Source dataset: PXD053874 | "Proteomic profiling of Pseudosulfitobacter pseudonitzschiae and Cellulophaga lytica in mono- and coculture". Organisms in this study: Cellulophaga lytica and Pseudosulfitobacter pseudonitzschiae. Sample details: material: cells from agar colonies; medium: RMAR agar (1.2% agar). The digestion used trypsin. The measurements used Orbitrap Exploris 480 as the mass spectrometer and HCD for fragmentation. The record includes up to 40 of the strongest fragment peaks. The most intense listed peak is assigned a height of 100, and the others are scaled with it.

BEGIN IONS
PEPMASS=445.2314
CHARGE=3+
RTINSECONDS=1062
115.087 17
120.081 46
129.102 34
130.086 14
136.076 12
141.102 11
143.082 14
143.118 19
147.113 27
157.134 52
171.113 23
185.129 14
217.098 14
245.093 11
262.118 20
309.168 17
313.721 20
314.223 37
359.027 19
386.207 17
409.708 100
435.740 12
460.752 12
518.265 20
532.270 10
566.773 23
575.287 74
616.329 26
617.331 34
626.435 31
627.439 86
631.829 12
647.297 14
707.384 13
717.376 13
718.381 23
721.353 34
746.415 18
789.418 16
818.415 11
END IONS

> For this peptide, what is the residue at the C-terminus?
Residue: lysine (K).

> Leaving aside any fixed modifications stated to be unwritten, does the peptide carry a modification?
No, none to report.

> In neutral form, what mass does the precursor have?
The m/z less the proton mass (1.00728), all multiplied by 3, is 1332.672 Da.

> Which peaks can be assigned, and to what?
ion	m/z
y1 +K	147.11
y5	707.38
y7^2 +NV	460.75
y8^2 +D	518.27
y9^2 +N	575.29
y10^2 +L	631.83
b2 +AL	185.13
y1-H2O	129.10
y1-NH3	130.09
y9-NH3^2	566.77
a2	157.13
F immonium	120.08

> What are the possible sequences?
ALNDNVQRFEK [highly likely]

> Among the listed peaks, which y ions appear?
y1, y5, y7, y8, y9 and y10.